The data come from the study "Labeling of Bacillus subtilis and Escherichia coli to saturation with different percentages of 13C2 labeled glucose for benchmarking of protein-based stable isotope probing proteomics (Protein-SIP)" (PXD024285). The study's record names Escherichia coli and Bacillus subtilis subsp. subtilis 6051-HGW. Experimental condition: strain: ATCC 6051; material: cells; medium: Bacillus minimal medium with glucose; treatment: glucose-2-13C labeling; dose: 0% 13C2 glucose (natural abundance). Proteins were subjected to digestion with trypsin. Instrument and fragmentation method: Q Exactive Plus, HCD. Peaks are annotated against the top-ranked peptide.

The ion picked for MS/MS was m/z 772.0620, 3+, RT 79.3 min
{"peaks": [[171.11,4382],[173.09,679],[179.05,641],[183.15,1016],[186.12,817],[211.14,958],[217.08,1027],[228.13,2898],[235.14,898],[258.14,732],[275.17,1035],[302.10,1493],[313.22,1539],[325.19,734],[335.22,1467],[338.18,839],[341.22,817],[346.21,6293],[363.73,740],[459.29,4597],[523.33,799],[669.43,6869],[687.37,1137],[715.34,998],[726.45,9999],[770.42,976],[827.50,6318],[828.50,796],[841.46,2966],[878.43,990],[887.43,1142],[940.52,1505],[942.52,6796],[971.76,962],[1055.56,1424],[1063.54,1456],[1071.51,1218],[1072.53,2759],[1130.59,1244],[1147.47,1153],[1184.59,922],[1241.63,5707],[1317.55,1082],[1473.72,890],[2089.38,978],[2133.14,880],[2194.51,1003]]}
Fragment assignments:
726.45	y7
669.43	y6
942.52	y9
827.50	y8
346.21	y3
1241.63	b12
459.29	y4
171.11	b2
841.46	b8
228.13	b3
1072.53	y20^2
313.22	a4
940.52	b9
302.10	int DEG
335.22	y6^2
1063.54	y20-H2O^2
1055.56	b10
1130.59	y11
887.43	y16^2
275.17	y2
217.08	int DT
183.15	int PI-CO
878.43	y16-H2O^2
211.14	int PI
1184.59	b11
1473.72	y14
338.18	int TVH
341.22	b4
523.33	b6-H2O
363.73	y7^2
258.14	y2-NH3
ID: VAGITVHYVDEGMDTGPIIAQK
Match confidence: very strong
Error: -1.4 ppm
Explained intensity: 85%
Bonds covered: 16 of 21
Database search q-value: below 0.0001
Protein's organism: Bacillus subtilis
Precursor neutral mass: 2313.164 Da
Residues the ladder does not order: V1-A2, T5-V6, H7-Y8, P17-I18, Q21-K22